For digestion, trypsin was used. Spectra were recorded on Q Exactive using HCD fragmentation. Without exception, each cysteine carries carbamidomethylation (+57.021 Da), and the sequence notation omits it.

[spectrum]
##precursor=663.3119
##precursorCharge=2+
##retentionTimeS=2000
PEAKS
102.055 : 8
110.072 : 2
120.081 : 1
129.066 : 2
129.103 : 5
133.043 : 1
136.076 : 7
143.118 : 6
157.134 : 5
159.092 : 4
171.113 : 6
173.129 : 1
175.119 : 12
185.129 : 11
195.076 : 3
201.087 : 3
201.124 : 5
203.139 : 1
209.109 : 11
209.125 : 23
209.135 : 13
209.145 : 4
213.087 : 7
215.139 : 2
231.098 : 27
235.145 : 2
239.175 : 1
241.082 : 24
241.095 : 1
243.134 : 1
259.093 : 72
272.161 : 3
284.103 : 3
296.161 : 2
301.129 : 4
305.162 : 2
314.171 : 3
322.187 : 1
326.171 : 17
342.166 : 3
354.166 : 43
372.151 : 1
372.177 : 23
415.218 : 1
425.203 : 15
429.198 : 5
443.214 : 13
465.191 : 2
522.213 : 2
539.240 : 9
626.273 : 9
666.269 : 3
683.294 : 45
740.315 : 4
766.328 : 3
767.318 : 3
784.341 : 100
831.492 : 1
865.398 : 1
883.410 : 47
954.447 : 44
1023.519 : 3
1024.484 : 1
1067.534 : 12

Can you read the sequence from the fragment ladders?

Precursor at m/z 663.3119 and 2+, hence neutral mass 1324.609 Da.

y series read C-terminus first; origin at water plus a proton (19.018):
y1 175.119: +156.101 = R
y2 322.187: +147.068 = F
y4 539.240: +217.053 = a mass that would fit C(+57.02) + G
y5 626.273: +87.033 = S
y6 683.294: +57.021 = G
y7 784.341: +101.047 = T
y8 883.410: +99.069 = V
y9 954.447: +71.037 = A
y10 1067.534: +113.087 = L/I
Intact peptide (MH+) less the final y ion: 258.08 = a gap consistent with E + E

b series, N-terminal end first, starting from the mass of a proton (1.007):
b2 259.093: +258.086 = a gap consistent with E + E
b3 372.177: +113.084 = L/I
b4 443.214: +71.037 = A

These singly charged ions give only part of the sequence: [258.086 Da]LAVTGS[217.053 Da]FR. Leu and Ile weigh the same, so both are written L.

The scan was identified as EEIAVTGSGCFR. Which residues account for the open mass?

Gap 258.086 -> EE (258.085)
Gap 217.053 -> GC(cam) (217.052)
The peptide's calculated mass is 1324.608 Da.

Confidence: confident
Ion assignments: 102.055 = a1, 120.081 = immonium F, 133.043 = immonium C(cam), 143.118 = internal-AV-CO, 157.134 = internal-IA-CO, 171.113 = internal-AV, 173.129 = internal-VT-CO, 175.119 = y1, 185.129 = internal-IA, 201.124 = internal-VT, 215.139 = internal-EI-CO, 231.098 = a2, 241.082 = b2-H2O, 243.134 = internal-EI, 259.093 = b2, 272.161 = internal-AVT, 296.161 = internal-EIA-H2O, 305.162 = y2-NH3, 314.171 = internal-EIA, 322.187 = y2, 354.166 = b3-H2O, 372.177 = b3, 415.218 = a4, 425.203 = b4-H2O, 443.214 = b4, 465.191 = y3-NH3, 522.213 = y4-NH3, 539.240 = y4, 626.273 = y5, 666.269 = y6-NH3, 683.294 = y6, 766.328 = y7-H2O, 767.318 = y7-NH3, 784.341 = y7, 865.398 = y8-H2O, 883.410 = y8, 954.447 = y9, 1067.534 = y10